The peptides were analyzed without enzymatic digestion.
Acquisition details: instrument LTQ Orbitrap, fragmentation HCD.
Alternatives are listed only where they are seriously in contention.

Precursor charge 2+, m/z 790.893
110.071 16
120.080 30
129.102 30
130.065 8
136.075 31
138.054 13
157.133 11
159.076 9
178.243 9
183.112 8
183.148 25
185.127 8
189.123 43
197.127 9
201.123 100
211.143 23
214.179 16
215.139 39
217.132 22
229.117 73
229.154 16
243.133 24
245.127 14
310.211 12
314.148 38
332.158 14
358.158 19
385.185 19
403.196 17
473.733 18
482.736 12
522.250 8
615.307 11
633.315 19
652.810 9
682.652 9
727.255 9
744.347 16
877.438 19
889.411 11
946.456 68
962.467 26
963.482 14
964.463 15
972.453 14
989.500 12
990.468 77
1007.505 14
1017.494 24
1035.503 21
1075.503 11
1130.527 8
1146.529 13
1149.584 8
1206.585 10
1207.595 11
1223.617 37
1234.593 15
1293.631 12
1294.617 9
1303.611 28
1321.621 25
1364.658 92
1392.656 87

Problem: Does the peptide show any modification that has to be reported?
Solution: Modifications to report: none.

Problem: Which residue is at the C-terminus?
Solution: Glycine, i.e. G.

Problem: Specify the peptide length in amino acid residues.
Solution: Number of residues: 14.

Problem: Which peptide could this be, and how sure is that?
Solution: DLEPFRMTPFSAIG (0.99)

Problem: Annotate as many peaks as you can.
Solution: y2 = 189.123, y11 = 1223.617, b2 = 229.117, b3 = 358.158, b7 = 889.411, b8 = 990.468, b10 = 1234.593, b11 = 1321.621, b12 = 1392.656, y9-NH3 = 962.467, y11-NH3 = 1206.585, b8-H2O = 972.453, b11-H2O = 1303.611, a2 = 201.123, a11 = 1293.631, a12 = 1364.658, internal-AI-CO = 157.133, internal-SA = 159.076, internal-AI = 185.127, internal-LE-CO = 215.139, internal-PF-CO = 217.132, internal-LE = 243.133, internal-PF = 245.127, internal-PFS-H2O = 314.148, internal-PFS = 332.158, internal-PFSA = 403.196, internal-PFRMT = 633.315, Imm-F = 120.080, y11-NH3 iso1 = 1207.595

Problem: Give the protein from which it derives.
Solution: Calnexin (CANX, P27824), residues 410 to 423.